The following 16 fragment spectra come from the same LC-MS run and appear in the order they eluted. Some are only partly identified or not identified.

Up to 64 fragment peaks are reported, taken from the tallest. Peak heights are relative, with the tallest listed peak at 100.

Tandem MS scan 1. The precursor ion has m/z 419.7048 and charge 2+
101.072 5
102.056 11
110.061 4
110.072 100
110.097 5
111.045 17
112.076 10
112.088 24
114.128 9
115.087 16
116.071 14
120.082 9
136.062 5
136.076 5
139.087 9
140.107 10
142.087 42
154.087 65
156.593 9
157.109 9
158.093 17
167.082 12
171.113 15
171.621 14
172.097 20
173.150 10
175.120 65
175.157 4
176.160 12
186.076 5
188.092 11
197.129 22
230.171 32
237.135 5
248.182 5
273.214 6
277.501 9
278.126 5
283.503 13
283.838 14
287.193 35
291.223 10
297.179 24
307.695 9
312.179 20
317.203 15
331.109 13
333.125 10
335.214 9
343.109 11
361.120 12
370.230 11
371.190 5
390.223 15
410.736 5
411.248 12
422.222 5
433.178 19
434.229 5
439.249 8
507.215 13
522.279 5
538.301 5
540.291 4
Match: unknown
Precursor neutral mass: 837.395 Da

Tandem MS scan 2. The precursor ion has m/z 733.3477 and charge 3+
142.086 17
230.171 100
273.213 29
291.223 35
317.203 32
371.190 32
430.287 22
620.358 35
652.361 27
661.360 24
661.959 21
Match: no confident match
Precursor neutral mass: 2197.021 Da

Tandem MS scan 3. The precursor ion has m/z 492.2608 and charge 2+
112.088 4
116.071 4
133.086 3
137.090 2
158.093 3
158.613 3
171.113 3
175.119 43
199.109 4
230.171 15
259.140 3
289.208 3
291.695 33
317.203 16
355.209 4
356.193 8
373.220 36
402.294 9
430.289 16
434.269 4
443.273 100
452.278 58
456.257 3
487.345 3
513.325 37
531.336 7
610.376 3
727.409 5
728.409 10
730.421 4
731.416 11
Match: not identified
Precursor neutral mass: 982.507 Da

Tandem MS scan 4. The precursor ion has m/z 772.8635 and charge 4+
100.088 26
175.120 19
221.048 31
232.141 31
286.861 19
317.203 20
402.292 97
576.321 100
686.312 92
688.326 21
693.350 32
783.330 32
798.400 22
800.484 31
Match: no confident match
Precursor neutral mass: 3087.425 Da

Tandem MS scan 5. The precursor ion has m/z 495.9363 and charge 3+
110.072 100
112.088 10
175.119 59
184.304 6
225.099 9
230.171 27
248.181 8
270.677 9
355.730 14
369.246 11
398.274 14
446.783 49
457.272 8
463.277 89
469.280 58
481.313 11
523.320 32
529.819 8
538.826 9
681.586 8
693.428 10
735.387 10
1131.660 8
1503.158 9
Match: no reliable match
Precursor neutral mass: 1484.787 Da

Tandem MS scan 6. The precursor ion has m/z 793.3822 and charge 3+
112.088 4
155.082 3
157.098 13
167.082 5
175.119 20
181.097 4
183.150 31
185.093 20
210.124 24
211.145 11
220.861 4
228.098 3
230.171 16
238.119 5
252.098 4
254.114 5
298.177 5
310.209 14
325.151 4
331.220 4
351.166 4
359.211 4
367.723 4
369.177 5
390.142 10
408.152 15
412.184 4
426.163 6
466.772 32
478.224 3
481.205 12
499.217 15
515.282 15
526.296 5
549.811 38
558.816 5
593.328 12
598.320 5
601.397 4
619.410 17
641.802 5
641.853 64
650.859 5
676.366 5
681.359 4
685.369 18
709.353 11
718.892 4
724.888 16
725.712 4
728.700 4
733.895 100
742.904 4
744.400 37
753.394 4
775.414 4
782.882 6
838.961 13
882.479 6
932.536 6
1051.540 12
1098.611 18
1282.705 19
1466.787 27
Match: no peptide assigned
Precursor neutral mass: 2377.125 Da

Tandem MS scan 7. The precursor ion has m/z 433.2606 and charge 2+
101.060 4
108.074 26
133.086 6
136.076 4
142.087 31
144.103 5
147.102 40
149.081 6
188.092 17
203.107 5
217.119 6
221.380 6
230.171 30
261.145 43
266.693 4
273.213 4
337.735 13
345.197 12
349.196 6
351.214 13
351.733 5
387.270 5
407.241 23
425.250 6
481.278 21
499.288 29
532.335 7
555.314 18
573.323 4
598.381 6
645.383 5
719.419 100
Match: unassigned
Precursor neutral mass: 864.507 Da

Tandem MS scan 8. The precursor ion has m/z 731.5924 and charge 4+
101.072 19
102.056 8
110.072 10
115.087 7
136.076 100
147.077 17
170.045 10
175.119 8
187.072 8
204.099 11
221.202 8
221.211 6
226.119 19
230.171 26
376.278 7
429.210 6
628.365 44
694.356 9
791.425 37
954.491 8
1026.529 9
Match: no confident match
Precursor neutral mass: 2922.340 Da

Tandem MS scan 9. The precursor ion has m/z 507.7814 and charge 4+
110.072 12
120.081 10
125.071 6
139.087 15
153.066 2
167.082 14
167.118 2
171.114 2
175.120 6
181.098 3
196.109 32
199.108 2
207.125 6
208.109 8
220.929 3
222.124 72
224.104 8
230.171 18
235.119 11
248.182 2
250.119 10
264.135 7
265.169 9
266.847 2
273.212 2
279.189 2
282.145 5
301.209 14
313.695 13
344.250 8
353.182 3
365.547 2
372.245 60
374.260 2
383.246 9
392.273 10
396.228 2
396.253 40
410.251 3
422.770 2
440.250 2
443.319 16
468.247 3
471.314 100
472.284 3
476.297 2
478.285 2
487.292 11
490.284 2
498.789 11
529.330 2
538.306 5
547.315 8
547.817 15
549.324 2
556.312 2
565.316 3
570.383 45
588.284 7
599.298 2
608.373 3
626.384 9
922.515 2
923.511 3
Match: no confident match
Precursor neutral mass: 2027.096 Da

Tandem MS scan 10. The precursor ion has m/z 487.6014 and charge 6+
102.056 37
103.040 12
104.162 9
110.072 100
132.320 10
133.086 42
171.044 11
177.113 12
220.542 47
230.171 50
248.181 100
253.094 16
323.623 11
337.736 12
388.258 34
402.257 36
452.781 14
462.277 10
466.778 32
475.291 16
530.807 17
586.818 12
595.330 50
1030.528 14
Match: none found
Precursor neutral mass: 2919.565 Da

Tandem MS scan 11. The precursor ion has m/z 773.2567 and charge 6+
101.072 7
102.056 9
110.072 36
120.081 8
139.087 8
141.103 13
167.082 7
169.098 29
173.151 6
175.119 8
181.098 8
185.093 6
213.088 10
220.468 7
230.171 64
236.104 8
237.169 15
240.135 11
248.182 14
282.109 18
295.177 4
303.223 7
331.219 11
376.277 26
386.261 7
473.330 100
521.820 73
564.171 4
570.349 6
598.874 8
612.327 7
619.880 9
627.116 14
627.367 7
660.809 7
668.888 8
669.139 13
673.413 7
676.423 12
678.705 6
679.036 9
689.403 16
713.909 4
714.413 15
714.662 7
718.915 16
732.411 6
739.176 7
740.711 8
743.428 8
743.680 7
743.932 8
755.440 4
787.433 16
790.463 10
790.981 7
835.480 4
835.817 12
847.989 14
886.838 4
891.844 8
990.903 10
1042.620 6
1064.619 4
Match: [+229.1629]-RSRSMPLPVDTLTSHVLGDIVVADM[+15.9949]DNSLVQQRPSTPK[+229.1629]
Match confidence: 35%
Other contenders: [+229.1629]-RSRSM[+15.9949]PLPVDTLTSHVLGDIVVADMDNSLVQQRPSTPK[+229.1629] [25%]; anything else [40%]
The fragments leave the site open.
Precursor neutral mass: 4633.497 Da
Matched peaks, taking the likeliest candidate:
101.072	imm Q
110.072	imm H
230.171	whole tag
237.169	y2(2+)
376.277	y1
473.330	y2
521.820	y7(2+)
627.367	b9(2+)
835.480	b21(3+)
1042.620	y7

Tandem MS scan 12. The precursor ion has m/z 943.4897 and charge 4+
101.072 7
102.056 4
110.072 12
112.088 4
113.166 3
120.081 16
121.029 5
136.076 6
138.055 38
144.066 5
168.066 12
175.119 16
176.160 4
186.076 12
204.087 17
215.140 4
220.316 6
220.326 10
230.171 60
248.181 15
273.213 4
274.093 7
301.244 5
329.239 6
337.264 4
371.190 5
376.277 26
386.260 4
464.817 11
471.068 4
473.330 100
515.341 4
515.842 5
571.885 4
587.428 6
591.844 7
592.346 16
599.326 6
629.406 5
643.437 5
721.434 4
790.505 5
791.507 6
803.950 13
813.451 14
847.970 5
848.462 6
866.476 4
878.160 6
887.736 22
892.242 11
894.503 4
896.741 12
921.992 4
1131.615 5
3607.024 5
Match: [+229.1629]-VEK[+229.1629]NTS[+79.9663]FEEFTWPK[+229.1629]PNITNST[+79.9663]PK[+229.1629]
Match confidence: 30%
Other contenders: [+229.1629]-VEK[+229.1629]NT[+79.9663]SFEEFTWPK[+229.1629]PNITNST[+79.9663]PK[+229.1629] [20%]; [+229.1629]-VEK[+229.1629]NTS[+79.9663]FEEFTWPK[+229.1629]PNITNS[+79.9663]TPK[+229.1629] [5%]; [+229.1629]-VEK[+229.1629]NTSFEEFT[+79.9663]WPK[+229.1629]PNITNST[+79.9663]PK[+229.1629] [5%]; anything else [40%]
The fragments leave the site open.
Precursor neutral mass: 3769.930 Da
Matched peaks, taking the likeliest candidate:
102.056	imm E
120.081	imm F
230.171	whole tag
301.244	a1
329.239	b1
371.190	y4(2+)
376.277	y1
473.330	y2
591.844	y9-H3PO4(2+)

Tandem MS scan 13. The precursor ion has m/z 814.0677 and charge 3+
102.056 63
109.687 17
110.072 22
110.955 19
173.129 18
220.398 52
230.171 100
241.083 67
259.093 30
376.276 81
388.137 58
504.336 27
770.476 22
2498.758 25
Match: [+42.0106]-SEEQWVSLSSEEFDQLQK[+229.1629]
Match confidence: 60%
Other contenders: anything else [40%]
Precursor neutral mass: 2439.181 Da
Matched peaks:
102.056	a1
230.171	whole tag
241.083	b2-H2O
259.093	b2
376.276	y1
388.137	b3
504.336	y2

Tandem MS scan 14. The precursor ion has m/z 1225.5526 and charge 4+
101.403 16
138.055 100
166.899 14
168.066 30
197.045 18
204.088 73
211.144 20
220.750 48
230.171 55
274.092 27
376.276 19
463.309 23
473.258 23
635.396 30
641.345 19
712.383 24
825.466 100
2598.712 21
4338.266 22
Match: unassigned
Precursor neutral mass: 4898.181 Da

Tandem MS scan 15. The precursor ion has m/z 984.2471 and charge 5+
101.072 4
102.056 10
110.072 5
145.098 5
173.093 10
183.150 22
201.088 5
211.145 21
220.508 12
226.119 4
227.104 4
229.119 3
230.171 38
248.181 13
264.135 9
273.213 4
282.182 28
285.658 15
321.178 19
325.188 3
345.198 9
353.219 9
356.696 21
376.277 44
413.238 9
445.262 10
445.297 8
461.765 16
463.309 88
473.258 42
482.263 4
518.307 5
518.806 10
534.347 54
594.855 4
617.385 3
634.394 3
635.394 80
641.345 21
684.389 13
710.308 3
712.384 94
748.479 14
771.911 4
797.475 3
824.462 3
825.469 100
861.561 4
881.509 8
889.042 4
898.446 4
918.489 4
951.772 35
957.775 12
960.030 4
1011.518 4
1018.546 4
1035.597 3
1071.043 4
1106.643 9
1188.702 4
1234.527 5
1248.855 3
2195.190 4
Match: none found
Precursor neutral mass: 4916.199 Da

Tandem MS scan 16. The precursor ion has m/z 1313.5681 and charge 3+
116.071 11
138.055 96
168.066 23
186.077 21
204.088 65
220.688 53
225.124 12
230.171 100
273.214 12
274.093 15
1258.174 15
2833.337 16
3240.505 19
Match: unassigned
Precursor neutral mass: 3937.682 Da

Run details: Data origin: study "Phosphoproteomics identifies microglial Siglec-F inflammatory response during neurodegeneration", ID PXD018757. The sample comes from Mus musculus. Urea lysis, trypsin digestion, TMT 6/10-plex labelling, pTyr IP plus IMAC, pSer/pThr motif IP, high-pH fractionation, Fe-NTA; nanoLC-MS/MS on Q Exactive Plus/HF-X Orbitrap, HCD. Conditions of this sample: method: TMT labelled, phosphopeptide enrichment, LC-MS/MS. The sample was digested using trypsin. These are HCD spectra.